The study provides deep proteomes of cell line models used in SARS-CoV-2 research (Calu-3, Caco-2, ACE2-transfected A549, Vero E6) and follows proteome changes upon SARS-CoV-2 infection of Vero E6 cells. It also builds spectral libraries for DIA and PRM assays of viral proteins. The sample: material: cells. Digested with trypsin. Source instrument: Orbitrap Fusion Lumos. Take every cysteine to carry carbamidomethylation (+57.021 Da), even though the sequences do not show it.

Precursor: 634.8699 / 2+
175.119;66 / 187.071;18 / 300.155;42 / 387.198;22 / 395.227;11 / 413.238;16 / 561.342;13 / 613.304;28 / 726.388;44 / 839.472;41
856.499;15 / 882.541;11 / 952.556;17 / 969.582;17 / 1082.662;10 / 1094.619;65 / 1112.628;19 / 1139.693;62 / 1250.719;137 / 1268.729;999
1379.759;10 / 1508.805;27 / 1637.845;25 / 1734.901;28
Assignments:
y1+ 175.119
b2+ 187.071
b3+ 300.155
y3+ 387.198
b4-H2O+ 395.227
b4+ 413.238
y10-H2O++ 561.342
y5-NH3+ 613.304
y6-NH3+ 726.388
y7-NH3+ 839.472
y7+ 856.499
b8+ 882.541
y8-NH3+ 952.556
y8+ 969.582
y9+ 1082.662
b10+ 1094.619
y10+ 1139.693
precursor+ 1268.729
Top hit: EGLLLLSRPDR
Posterior probability: 99%
Error: +0.3 ppm | Share of listed intensity explained: 86% | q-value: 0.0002 | Neutral mass: 1267.725 Da